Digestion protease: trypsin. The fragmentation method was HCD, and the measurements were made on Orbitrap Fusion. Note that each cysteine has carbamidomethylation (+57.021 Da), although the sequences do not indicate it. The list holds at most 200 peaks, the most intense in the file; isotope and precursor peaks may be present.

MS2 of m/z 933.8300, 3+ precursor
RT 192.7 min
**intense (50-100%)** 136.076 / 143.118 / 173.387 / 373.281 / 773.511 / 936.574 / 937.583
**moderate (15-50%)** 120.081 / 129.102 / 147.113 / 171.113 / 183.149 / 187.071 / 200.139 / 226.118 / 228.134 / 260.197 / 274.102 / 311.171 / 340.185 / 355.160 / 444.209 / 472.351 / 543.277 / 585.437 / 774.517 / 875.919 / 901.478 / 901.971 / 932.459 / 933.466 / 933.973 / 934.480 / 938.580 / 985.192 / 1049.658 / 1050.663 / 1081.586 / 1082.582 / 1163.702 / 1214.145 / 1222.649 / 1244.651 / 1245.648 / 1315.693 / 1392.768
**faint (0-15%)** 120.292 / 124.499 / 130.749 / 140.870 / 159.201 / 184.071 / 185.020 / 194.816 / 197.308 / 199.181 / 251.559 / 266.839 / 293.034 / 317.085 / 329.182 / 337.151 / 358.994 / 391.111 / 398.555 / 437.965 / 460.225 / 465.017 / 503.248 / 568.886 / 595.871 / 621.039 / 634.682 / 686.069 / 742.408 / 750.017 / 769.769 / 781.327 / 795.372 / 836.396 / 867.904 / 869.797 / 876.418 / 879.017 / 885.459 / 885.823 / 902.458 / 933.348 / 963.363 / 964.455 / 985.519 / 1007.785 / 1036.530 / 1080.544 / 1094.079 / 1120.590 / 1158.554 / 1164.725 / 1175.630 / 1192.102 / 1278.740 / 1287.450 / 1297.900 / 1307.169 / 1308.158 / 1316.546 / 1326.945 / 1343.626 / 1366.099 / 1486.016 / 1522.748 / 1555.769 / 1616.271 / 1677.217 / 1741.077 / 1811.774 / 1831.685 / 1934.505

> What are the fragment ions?
936.57 (y_8), 136.08 (imm(Y)), 143.12 (a_2), 937.58 (y_8 iso1), 773.51 (y_7), 373.28 (y_3), 147.11 (y_1), 129.10 (y_1-H2O), 1049.66 (y_9), 200.14 (a_3), 171.11 (b_2), 228.13 (b_3), 1244.65 (b_12), 472.35 (y_4), 1081.59 (b_11), 260.20 (y_2), 774.52 (y_7 iso1), 1392.77 (y_12), 1050.66 (y_9 iso1), 444.21 (b_5), 875.92 (b_16++), 187.07 (internal GE), 1245.65 (b_12 iso1), 340.19 (internal PIE), 585.44 (y_5), 274.10 (internal GES), 1082.58 (b_11 iso1), 938.58 (y_8 iso2), 1163.70 (y_10), 543.28 (b_6), 876.42 (b_16++ iso1), 503.25 (internal PIEY), 742.41 (b_8), 1522.75 (b_14), 1120.59 (y_19-NH3++)

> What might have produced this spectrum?
* AVGESVAKPIEYYDNNLYSTLVLLK - confident

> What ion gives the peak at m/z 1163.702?
The signal at m/z 1163.702 corresponds to y_10, namely the last 10 residues (NLYSTLVLLK), charge 1+.

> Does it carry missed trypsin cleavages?
Zero missed sites.

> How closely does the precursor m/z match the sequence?
theoretical_mz=933.8320; error=-2.2 ppm.

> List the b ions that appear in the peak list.
b2, b3, b5, b6, b8, b11, b12, b14 and b16.